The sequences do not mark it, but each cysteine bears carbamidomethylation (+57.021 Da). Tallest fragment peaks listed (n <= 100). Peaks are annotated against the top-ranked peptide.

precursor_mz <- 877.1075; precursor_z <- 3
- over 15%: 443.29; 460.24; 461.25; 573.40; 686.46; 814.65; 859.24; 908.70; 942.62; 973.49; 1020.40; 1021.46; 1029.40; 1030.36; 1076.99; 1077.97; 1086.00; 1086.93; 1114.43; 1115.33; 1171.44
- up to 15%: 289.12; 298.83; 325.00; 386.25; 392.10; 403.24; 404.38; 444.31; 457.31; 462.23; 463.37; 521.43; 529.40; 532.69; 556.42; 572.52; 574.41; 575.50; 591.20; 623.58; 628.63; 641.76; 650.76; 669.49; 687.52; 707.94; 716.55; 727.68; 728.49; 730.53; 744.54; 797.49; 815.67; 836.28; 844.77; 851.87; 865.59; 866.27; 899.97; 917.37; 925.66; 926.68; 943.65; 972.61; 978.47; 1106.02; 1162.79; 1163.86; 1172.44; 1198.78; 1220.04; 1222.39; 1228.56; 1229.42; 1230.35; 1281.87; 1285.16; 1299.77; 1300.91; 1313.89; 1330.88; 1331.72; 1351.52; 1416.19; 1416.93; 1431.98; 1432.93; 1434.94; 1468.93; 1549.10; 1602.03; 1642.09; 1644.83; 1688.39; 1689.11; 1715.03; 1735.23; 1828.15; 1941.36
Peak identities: y2 +NR (289.12) | y3 +N (403.24) | y4 +G (460.24) | y5 +L (573.40) | y6 +L (686.46) | y8 +QQ (942.62) | y9^2+ +V (521.43) | y12^2+ +TCE (716.55) | y14 +NV (1644.83) | b5 (529.40) | b7 +SQ (744.54) | b11 (1198.78) | b12 +T (1299.77) | b13^2+ +C (730.53) | b15^2+ +EV (844.77) | b16^2+ +Q (908.70) | b17^2+ +Q (972.61) | b18^2+ +L (1029.40) | b19^2+ +L (1086.00) | b20^2+ +G (1114.43) | b21^2+ +N (1171.44) | b22^2+ +N (1228.56) | y3-17 (386.25) | y4-17 (443.29) | y5-17 (556.42) | y6-17 (669.49) | y7-17 (797.49) | y7 or y14-17^2+ (814.65) | b19-18^2+ or b19-17^2+ (1076.99) | y3 13C (404.38) | y4-17 13C (444.31) | y4 13C (461.25) | y5 13C (574.41) | y6 13C (687.52) | b12 13C (1300.91)
Peptide call: GRDTVSQQINVTCEVQQLLGNNR
Reliability: 0.99
Modifications: only the fixed ones
Molecular formula: C106H181N37O39S
Share of listed intensity explained: 58%
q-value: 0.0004

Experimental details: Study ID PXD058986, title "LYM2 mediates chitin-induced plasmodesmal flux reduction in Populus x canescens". The sample material stems from Populus tremula x Populus alba. Digestion protease: trypsin. Instrument = LTQ Orbitrap Velos. Expect fragment mass errors of up to 0.5 m/z.